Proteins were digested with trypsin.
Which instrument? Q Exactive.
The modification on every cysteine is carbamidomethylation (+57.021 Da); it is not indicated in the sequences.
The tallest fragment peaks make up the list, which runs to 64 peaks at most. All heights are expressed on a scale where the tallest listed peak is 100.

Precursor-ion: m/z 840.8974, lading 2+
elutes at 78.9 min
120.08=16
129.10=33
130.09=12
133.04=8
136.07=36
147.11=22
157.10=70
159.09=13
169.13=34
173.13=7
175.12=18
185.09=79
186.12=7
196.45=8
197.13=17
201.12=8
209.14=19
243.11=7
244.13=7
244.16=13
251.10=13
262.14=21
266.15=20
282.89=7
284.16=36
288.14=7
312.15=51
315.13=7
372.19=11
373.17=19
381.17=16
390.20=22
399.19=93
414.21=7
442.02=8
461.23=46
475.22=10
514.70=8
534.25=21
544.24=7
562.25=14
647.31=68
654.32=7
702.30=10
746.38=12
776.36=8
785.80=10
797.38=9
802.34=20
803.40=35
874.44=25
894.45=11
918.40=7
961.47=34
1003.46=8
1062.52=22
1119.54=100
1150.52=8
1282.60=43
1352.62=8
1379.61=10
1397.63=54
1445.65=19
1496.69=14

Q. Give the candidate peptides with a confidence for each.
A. SPVDYGTSAGVWAQDK
Probability correct: 99%
Could also be: nothing close

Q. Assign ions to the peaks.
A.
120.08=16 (none)
129.10=33 (y1-H2O)
130.09=12 (y1-NH3)
133.04=8 (none)
136.07=36 (immonium Y)
147.11=22 (y1)
157.10=70 (a2)
159.09=13 (immonium W)
169.13=34 (internal-PV-CO)
173.13=7 (none)
175.12=18 (none)
185.09=79 (b2)
186.12=7 (none)
196.45=8 (none)
197.13=17 (internal-PV)
201.12=8 (none)
209.14=19 (none)
243.11=7 (none)
244.13=7 (y2-H2O)
244.16=13 (none)
251.10=13 (none)
262.14=21 (y2)
266.15=20 (b3-H2O)
282.89=7 (none)
284.16=36 (b3)
288.14=7 (none)
312.15=51 (internal-PVD)
315.13=7 (internal-AQD)
372.19=11 (y3-H2O)
373.17=19 (y3-NH3)
381.17=16 (b4-H2O)
390.20=22 (y3)
399.19=93 (b4)
414.21=7 (internal-AGVW)
442.02=8 (none)
461.23=46 (y4)
475.22=10 (internal-PVDY)
514.70=8 (none)
534.25=21 (a5)
544.24=7 (b5-H2O)
562.25=14 (b5)
647.31=68 (y5)
654.32=7 (none)
702.30=10 (b7-H2O)
746.38=12 (y6)
776.36=8 (none)
785.80=10 (none)
797.38=9 (y15++)
802.34=20 (none)
803.40=35 (y7)
874.44=25 (y8)
894.45=11 (none)
918.40=7 (none)
961.47=34 (y9)
1003.46=8 (none)
1062.52=22 (y10)
1119.54=100 (y11)
1150.52=8 (none)
1282.60=43 (y12)
1352.62=8 (none)
1379.61=10 (y13-H2O)
1397.63=54 (y13)
1445.65=19 (none)
1496.69=14 (y14)

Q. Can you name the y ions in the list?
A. y1, y2, y3, y4, y5, y6, y7, y8, y9, y10, y11, y12, y13, y14 and y15.

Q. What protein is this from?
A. YTH domain-containing family protein (YTHDF1, A0A671VKN5), residues 518 to 533.

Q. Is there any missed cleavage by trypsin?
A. Missed sites: 0.